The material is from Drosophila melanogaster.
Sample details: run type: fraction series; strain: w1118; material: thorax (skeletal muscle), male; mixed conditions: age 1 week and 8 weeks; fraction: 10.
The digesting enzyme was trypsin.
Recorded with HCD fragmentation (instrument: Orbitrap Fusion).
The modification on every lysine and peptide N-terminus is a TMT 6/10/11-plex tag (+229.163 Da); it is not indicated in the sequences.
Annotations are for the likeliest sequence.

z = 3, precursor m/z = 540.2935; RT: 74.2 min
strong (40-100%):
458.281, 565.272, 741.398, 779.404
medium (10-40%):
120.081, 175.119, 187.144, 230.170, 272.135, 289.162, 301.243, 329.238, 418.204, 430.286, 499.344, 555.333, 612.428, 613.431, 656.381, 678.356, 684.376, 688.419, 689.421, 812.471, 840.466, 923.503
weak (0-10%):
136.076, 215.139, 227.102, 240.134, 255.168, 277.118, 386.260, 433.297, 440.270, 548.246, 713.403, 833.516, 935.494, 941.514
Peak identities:
175.12  y1+
289.16  y2+
418.20  y3+
565.27  y4+
678.36  y5+
779.40  y6+
935.49  y8+
329.24  b1+
458.28  b2+
555.33  b3+
684.38  b4+
741.40  b5+
840.47  b6+
941.51  b7+
272.14  y2-NH3+
548.25  y4-NH3+
440.27  b2-H2O+
923.50  b7-H2O+
301.24  a1+
430.29  a2+
656.38  a4+
713.40  a5+
812.47  a6+
187.14  internal-TL-CO
215.14  internal-TL
227.10  internal-EP
277.12  internal-FE
120.08  imm(F)
230.17  intact tag
Candidate: VEPEGVTLFENR
ID confidence: 99%
Competing matches: n/a
Modifications: only the fixed ones
Explained intensity: 86%
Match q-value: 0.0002
Precursor neutral mass: 1617.859 Da
Order taken from the database: none